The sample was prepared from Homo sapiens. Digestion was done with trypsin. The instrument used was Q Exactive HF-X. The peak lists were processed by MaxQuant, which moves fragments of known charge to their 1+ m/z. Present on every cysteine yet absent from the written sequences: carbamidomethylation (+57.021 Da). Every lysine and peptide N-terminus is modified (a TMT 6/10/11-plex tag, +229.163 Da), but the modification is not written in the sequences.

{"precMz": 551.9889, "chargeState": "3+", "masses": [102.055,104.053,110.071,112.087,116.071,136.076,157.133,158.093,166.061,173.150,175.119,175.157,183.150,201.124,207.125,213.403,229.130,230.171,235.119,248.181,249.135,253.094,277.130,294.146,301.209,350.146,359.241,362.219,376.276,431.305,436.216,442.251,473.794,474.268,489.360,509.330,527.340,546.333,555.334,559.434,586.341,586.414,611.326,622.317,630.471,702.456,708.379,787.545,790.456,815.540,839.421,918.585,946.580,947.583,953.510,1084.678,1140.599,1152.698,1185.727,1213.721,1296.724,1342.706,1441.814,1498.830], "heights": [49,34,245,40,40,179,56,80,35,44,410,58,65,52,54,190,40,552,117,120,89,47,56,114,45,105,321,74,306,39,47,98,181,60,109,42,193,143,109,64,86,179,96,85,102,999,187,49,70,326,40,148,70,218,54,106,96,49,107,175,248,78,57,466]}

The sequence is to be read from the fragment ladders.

Precursor: m/z 551.9889; charge: 3+; neutral mass: 1652.945 Da.

The y series goes from the C-terminus, and its starting value is water plus a proton (19.018):
y1 175.119: +156.101 = R
y3 359.241: +184.122 = a gap (could be A + L/I, in either order)
y4 474.268: +115.027 = D
y5 611.326: +137.058 = H
y6 708.379: +97.053 = P
y7 839.421: +131.042 = M
Interval from the last y ion to the full peptide (MH+): 814.53 = a gap (residues unknown)

b series from the N-terminal end, starting value H+ (1.007):
b2 702.456: +701.449 = a gap (could be D + K(+229.16), after taking off the terminal +229.16, in either order)
b3 815.540: +113.084 = L/I
b4 946.580: +131.040 = M

The steps fix [gap 701.449]LMPHD[gap 184.122]R, where a mass stands for residues that they leave open. Leu and Ile weigh the same, so both are written L.

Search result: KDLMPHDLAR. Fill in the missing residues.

701.449 Da is [TMT6plex]-K[TMT6plex]D, whose residues add up to 701.448.
184.122 Da is LA, whose residues add up to 184.121.
Peptide mass: 1652.944 Da (calculated).

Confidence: 99%
Marked peaks:
- 175.119: y1
- 359.241: y3
- 474.268: y4
- 611.326: y5
- 708.379: y6
- 839.421: y7
- 702.456: b2
- 815.540: b3
- 946.580: b4
- 473.794: b4^2
- 158.093: y1-NH3
- 229.130: y2-NH3
- 559.434: a1
- 787.545: a3
- 918.585: a4
- 350.146: internal PHD
- 104.053: immonium M
- 110.071: immonium H
- 112.087: immonium R-NH3
- 230.171: tag ion